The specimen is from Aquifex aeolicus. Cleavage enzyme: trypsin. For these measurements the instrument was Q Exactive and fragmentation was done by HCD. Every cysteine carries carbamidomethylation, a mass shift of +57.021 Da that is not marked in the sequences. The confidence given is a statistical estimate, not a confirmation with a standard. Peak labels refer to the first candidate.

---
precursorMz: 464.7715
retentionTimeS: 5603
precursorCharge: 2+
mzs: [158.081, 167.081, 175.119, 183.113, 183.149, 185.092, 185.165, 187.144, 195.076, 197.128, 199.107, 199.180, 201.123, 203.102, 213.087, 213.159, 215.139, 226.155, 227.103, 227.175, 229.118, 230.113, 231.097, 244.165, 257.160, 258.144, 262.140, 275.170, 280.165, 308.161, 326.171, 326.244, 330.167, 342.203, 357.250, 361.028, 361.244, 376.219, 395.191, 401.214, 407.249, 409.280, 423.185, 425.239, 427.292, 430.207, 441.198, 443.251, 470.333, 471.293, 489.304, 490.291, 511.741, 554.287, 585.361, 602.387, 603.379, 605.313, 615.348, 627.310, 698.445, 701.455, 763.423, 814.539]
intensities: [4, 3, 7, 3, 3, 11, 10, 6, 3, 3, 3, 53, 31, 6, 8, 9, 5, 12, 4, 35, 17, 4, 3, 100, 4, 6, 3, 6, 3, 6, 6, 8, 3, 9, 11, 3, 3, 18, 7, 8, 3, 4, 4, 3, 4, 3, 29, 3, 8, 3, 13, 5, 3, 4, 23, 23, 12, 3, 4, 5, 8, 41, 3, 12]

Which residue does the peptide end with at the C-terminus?
K, that is, lysine.

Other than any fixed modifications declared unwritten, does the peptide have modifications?
None to report.

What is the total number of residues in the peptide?
The peptide is 8 residues long.

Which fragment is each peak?
203.10 -> a2, 213.09 -> b2-H2O, 226.16 -> y2-H2O, 231.10 -> b2, 244.17 -> y2, 326.17 -> b3-H2O, 330.17 -> int(TLD), 342.20 -> int(LDL), 357.25 -> y3, 441.20 -> b4-H2O, 443.25 -> int(TLDL), 470.33 -> y4, 554.29 -> b5-H2O, 585.36 -> y5, 698.45 -> y6

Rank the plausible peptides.
ETLDLIPK 0.99
Probably mixed in: ILVLLTQK, charge 2, m/z 464.32; its peaks: 227.18 -> b2, 275.17 -> y2, 326.24 -> b3, 376.22 -> y3, 489.30 -> y4, 602.39 -> y5, 701.46 -> y6, 814.54 -> y7